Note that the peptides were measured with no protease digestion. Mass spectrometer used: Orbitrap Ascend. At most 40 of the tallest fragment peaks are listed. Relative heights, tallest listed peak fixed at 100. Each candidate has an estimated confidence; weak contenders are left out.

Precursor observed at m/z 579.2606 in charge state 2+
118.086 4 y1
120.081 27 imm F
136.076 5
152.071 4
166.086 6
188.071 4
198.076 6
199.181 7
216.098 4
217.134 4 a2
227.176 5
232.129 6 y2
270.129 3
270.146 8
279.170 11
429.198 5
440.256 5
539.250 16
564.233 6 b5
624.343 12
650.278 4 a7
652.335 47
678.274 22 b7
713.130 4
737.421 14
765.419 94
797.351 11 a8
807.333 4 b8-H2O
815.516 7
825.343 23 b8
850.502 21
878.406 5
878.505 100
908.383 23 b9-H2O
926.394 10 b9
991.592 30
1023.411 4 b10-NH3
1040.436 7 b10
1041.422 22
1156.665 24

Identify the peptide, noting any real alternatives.
FPMGMGGFTNV
ID confidence: near certain, 99%
Next best: none

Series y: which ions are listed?
y1 and y2.

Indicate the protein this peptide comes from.
DnaJ homolog subfamily B member 1 (DNAJB1, P25685), residues 134 to 144.

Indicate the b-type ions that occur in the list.
b5, b7, b8, b9 and b10.

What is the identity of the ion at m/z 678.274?
The annotation at m/z 678.274 is b7, which stands for the first 7 residues (FPMGMGG), charge 1+.